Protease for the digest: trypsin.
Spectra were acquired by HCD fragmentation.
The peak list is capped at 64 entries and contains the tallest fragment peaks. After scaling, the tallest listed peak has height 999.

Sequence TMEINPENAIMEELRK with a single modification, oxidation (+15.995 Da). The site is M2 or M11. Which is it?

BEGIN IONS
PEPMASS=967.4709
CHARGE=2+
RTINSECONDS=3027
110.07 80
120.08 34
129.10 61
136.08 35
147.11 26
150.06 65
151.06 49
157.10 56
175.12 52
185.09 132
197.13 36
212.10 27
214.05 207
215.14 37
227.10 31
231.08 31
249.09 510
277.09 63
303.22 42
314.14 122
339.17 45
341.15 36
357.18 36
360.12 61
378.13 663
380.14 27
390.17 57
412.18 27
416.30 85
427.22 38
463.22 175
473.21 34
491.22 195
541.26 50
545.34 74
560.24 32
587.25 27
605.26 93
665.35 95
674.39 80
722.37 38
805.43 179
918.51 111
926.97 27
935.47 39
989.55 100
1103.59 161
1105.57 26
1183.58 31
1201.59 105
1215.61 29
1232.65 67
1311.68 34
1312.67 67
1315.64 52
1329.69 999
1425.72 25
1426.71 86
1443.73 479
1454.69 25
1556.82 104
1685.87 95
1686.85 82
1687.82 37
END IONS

A fit to b_2 at 249.09, b_3 at 378.13 and y_11 at 1329.69 is obtained with M2 and not with M11. It sits on M2: TM[+15.9949]EINPENAIMEELRK.

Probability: 0.99
Fragment assignments: y_1 (147.11); y_2 (303.22); y_3 (416.30); y_4 (545.34); y_5 (674.39); y_6 (805.43); y_7 (918.51); y_8 (989.55); y_9 (1103.59); y_10 (1232.65); y_11 (1329.69); y_11^2+ (665.35); y_12 (1443.73); y_12^2+ (722.37); y_13 (1556.82); y_14 (1685.87); b_2 (249.09); b_3 (378.13); b_4 (491.22); b_5 (605.26); y_1-18 (129.10); y_10-17 (1215.61); y_11-18 (1311.68); y_11-17 (1312.67); y_12-18 (1425.72); y_12-17 (1426.71); b_2-64 (185.09); b_2-18 (231.08); b_3-64 (314.14); b_3-18 (360.12); b_4-64 (427.22); b_4-18 (473.21); b_5-64 (541.26); b_5-18 (587.25); a_4 (463.22); precursor-64^2+ (935.47); internal NP (212.10); internal PE (227.10); internal M[+15.9949]E (277.09); internal EIN-18 (339.17); internal NPE (341.15); internal EIN (357.18); internal M[+15.9949]EI (390.17); internal PENA (412.18)